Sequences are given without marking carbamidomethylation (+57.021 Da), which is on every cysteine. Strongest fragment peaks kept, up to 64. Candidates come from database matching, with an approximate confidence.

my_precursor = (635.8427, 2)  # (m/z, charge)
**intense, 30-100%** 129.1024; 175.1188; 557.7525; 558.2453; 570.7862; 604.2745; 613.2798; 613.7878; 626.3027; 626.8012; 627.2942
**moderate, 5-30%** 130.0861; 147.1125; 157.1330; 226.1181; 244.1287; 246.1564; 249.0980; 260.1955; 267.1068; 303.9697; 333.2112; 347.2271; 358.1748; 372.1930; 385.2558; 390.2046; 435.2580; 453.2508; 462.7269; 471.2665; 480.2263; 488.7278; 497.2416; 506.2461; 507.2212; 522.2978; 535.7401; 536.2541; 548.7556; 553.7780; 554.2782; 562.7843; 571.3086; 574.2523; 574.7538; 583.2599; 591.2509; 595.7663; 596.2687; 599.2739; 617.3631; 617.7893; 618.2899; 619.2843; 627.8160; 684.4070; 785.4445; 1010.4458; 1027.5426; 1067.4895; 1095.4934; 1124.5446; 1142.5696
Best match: KDNQTLSHSLK
Assignment confidence: 0.99
Modified residues: none
Formula: C53H91N17O19
Calculated mass: 1269.6677 Da
Cleavages seen: 9 of 10
Species: Homo sapiens
Stretches of unproven order: S7-H8
Peak assignments:
147.1125 y1
260.1955 y2
347.2271 y3
571.3086 y5
684.4070 y6
785.4445 y7
1027.5426 y9
1142.5696 y10
244.1287 b2
358.1748 b3
462.7269 b8^2
506.2461 b9^2
1124.5446 b10
562.7843 b10^2
129.1024 y1-H2O
130.0861 y1-NH3
226.1181 b2-H2O
497.2416 b9-H2O^2
553.7780 b10-H2O^2
554.2782 b10-NH3^2

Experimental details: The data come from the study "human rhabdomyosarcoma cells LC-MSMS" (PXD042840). Species: Homo sapiens. Sample details: run type: blank. The peptides come from proteins digested with trypsin. Recorded with HCD fragmentation (instrument: Q Exactive HF).